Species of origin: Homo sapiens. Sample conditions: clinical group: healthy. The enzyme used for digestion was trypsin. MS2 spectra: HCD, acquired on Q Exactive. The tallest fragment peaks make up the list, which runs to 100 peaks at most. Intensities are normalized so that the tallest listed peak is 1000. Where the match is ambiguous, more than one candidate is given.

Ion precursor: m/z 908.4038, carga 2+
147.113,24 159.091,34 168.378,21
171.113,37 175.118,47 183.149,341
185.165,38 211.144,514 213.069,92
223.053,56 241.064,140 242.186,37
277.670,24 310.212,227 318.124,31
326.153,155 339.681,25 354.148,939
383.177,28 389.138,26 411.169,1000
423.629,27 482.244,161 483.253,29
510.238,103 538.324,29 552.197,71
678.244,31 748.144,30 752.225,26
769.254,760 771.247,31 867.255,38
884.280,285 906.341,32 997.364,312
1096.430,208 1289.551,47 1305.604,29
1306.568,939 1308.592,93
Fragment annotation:
mz,ion
171.113,int LG
175.118,y1
183.149,int PL-CO
211.144,int PL
213.069,a2
223.053,b2-H2O
241.064,b2
310.212,int VPL
318.124,y2-NH3
326.153,a3
354.148,b3
383.177,a4
411.169,b4
482.244,a5
510.238,b5
538.324,int PLVLD
552.197,y4
752.225,y6-NH3
769.254,y6
867.255,y7-NH3
884.280,y7
997.364,y8
1096.430,y9
1289.551,y11-NH3
1306.568,y11
Proposed peptide: C[+39.9949]PLGVPLVLDGC[+57.0215]GC[+57.0215]C[+57.0215]R - 75%
Neutral mass: 1814.793 Da